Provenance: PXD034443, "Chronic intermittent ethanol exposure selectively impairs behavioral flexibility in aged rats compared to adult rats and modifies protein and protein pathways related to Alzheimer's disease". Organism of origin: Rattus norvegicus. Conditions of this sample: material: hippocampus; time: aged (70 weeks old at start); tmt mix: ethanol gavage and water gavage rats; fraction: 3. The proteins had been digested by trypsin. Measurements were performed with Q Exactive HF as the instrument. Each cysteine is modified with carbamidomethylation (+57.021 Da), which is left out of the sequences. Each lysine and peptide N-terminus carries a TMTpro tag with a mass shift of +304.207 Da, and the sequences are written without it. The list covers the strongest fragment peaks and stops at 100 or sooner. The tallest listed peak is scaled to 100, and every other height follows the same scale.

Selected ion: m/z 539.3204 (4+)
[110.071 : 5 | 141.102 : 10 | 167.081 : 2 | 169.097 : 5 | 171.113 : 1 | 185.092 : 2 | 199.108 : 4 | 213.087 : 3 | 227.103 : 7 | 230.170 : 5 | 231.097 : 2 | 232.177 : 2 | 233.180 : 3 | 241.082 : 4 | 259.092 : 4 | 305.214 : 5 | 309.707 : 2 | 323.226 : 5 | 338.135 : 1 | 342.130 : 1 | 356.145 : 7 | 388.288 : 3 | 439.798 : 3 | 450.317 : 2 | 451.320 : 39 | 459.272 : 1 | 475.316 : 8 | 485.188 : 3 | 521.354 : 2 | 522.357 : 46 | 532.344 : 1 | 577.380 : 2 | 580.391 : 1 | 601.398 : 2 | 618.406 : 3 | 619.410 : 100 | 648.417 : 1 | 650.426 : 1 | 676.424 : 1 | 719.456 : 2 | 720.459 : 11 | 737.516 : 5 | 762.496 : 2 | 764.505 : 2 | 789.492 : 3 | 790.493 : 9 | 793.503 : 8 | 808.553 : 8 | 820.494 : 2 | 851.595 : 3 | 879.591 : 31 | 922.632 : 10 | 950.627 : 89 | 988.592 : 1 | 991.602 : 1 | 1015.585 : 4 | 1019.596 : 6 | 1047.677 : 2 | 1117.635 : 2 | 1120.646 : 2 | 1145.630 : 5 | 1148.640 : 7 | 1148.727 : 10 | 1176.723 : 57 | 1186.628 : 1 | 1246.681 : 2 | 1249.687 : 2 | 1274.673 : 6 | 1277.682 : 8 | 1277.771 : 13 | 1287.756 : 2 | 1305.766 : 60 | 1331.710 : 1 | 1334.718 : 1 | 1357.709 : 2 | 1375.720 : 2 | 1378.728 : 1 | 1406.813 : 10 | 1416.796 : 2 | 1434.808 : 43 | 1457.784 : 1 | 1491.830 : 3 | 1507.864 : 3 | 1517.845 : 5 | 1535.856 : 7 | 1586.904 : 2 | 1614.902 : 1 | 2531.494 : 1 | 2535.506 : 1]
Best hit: KAAAPEEETPAK (secure, 99%)
Modifications: only the fixed ones
Molecular formula: C77[13C]21H163N17[15N]6O29
Calculated monoisotopic mass: 2153.2514 Da
Intensity explained: 81%
Bonds covered: 11 of 11
Protein match: Neurofilament heavy polypeptide (Nefh, P16884)
Residues: 950-961
Species: Rattus norvegicus
Precursor neutral mass: 2153.252 Da
Order not fixed by the main ion series: none
Peak labels: y1 at 451.32 | y2 at 522.36 | y3 at 619.41 | y4 at 720.46 | b1 at 737.52 | b2 at 808.55 | b3 at 879.59 | b4 at 950.63 | b5 at 1047.68 | b6 at 1176.72 | b7 at 1305.77 | b8 at 1434.81 | b9 at 1535.86 | y3-H2O at 601.40 | y8-H2O at 1186.63 | b7-H2O at 1287.76 | b8-H2O at 1416.80 | b9-H2O at 1517.85 | b10-H2O at 1614.90 | a3 at 851.60 | a4 at 922.63 | a6 at 1148.73 | a7 at 1277.77 | a8 at 1406.81 | a9 at 1507.86 | int. AP-CO at 141.10 | int. AP at 169.10 | int. TP-CO at 171.11 | int. TP at 199.11 | int. ET-H2O at 213.09 | int. PE at 227.10 | int. ET at 231.10 | int. EE-H2O at 241.08 | int. EE at 259.09 | int. PEE-H2O at 338.14 | int. PEE at 356.15 | int. PEEE at 485.19 | cleaved tag at 305.21